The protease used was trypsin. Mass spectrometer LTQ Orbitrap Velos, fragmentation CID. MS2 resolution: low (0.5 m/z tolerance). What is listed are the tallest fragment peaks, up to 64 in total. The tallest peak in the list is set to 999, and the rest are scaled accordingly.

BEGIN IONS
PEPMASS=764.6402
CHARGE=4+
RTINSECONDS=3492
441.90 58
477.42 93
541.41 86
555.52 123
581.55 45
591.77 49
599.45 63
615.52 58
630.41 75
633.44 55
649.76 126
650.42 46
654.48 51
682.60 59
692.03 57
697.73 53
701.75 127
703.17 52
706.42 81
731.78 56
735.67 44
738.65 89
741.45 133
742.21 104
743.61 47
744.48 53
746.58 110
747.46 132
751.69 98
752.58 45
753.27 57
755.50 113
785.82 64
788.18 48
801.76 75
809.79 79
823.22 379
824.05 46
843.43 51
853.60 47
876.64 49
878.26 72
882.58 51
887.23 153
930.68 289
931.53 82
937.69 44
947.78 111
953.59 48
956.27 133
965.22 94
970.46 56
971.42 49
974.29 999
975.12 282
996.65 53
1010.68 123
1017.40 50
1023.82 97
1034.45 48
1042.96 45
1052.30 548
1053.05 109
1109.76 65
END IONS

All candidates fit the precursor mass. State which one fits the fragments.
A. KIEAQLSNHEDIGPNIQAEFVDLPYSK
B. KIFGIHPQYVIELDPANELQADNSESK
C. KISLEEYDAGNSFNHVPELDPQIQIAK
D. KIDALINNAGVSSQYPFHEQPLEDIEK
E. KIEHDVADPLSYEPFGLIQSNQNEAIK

Answer D: KIDALINNAGVSSQYPFHEQPLEDIEK.

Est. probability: 0.99
Ions assigned:
b9²⁺	477.42
b5	541.41
b11²⁺	555.52
y5	633.44
y16³⁺	649.76
b6	654.48
b14²⁺	706.42
b20³⁺	738.65
y12²⁺	741.45
y6	746.58
b15²⁺	788.18
y13²⁺	823.22
y7	843.43
b8	882.58
y14²⁺	887.23
y15²⁺	930.68
y16²⁺	974.29
b10	1010.68
y17²⁺	1023.82
y18²⁺	1052.30
b11	1109.76